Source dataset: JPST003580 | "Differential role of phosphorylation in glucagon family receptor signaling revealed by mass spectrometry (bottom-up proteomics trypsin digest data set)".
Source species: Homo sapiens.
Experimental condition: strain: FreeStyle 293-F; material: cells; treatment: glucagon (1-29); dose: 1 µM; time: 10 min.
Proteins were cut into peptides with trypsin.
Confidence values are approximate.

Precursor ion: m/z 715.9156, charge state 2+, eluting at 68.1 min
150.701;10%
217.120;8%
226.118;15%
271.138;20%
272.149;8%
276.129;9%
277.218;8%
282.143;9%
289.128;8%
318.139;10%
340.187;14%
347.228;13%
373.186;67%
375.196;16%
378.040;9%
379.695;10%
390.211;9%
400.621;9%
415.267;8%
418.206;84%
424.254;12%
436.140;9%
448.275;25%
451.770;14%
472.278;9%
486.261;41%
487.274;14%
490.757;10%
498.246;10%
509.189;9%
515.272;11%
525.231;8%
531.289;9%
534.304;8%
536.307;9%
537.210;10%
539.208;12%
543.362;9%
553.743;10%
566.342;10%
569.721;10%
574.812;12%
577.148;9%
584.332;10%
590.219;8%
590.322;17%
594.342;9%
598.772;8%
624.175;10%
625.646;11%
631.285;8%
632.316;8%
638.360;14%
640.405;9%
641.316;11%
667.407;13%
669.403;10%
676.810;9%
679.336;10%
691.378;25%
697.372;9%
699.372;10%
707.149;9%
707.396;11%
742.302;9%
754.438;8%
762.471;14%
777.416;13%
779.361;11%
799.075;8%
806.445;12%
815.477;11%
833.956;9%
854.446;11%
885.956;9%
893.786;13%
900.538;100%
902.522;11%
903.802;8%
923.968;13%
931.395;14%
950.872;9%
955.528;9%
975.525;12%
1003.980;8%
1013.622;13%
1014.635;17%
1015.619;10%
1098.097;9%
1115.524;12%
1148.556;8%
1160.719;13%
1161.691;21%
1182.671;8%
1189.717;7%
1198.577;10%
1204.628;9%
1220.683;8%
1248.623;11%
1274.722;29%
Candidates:
- (cam)-VNFLPEIITLSK 90%
PTMs: carbamidomethylation on the N-terminus
Monoisotopic mass: 1429.8181 Da
Matched intensity: 25%
Bonds covered: 6 of 11
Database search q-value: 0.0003
Source protein: Cytoplasmic dynein 1 heavy chain 1 (DYNC1H1, Q14204)
Neutral mass: 1429.817 Da
Marked peaks:
217.120 → y(2)-NH3+
271.138 → b(2)+
340.187 → LPE internal
347.228 → y(3)+
390.211 → a(3)+
418.206 → b(3)+
448.275 → y(4)+
531.289 → b(4)+
707.396 → parent-NH3++
900.538 → y(8)+
1013.622 → y(9)+
1274.722 → y(11)+